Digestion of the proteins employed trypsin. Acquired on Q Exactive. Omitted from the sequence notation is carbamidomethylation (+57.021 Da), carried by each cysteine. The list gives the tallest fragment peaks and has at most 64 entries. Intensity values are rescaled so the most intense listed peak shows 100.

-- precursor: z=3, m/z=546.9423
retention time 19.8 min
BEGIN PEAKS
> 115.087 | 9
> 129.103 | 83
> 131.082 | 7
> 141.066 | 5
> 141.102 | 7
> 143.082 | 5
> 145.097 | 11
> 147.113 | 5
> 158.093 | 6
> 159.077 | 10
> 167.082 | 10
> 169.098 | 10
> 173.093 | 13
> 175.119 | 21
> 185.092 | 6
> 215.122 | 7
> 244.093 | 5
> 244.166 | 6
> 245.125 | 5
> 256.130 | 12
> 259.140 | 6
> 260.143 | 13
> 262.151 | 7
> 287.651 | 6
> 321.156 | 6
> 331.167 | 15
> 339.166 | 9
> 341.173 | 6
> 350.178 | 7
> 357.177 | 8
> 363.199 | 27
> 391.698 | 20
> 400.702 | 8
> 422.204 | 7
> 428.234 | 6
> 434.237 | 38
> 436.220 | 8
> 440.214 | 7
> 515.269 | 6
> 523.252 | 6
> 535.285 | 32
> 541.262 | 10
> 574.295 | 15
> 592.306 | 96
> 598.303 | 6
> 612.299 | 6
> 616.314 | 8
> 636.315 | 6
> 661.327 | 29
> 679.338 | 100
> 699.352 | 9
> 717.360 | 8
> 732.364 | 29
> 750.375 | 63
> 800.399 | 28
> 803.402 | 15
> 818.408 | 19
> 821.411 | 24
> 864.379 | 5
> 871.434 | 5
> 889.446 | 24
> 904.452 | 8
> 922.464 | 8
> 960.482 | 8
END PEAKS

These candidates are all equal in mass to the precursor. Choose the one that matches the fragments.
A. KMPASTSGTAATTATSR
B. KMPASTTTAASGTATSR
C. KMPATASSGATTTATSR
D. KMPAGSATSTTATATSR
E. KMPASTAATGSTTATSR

B, i.e. KMPASTTTAASGTATSR. Matches among the b and y ions: 9 for A, 18 for B, 7 for C, 7 for D and 9 for E.

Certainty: firm, 99%
Ions assigned: 115.087: int(AA-CO); 131.082: int(AS-CO); 141.066: int(AS-H2O); 141.102: int(PA-CO); 143.082: int(AA); 145.097: int(TA-CO); 158.093: y1-NH3+; 159.077: int(AS); 169.098: int(PA); 173.093: int(TA); 175.119: y1+; 245.125: y2-NH3+; 256.130: int(PAS); 259.140: y5-H2O++; 260.143: b2+; 262.151: y2+; 287.651: y6-H2O++; 331.167: y7-H2O++; 350.178: b7-H2O++; 357.177: int(PAST); 363.199: y3+; 400.702: b8-H2O++; 428.234: b4+; 434.237: y4+; 436.220: b9-H2O++; 515.269: b5+; 535.285: y5+; 541.262: parent-NH3+++; 574.295: y6-H2O+; 592.306: y6+; 598.303: b6-H2O+; 616.314: b6+; 661.327: y7-H2O+; 679.338: y7+; 699.352: b7-H2O+; 717.360: b7+; 732.364: y8-H2O+; 750.375: y8+; 800.399: b8-H2O+; 803.402: y9-H2O+; 818.408: b8+; 821.411: y9+; 871.434: b9-H2O+; 889.446: b9+; 904.452: y10-H2O+; 922.464: y10+; 960.482: b10+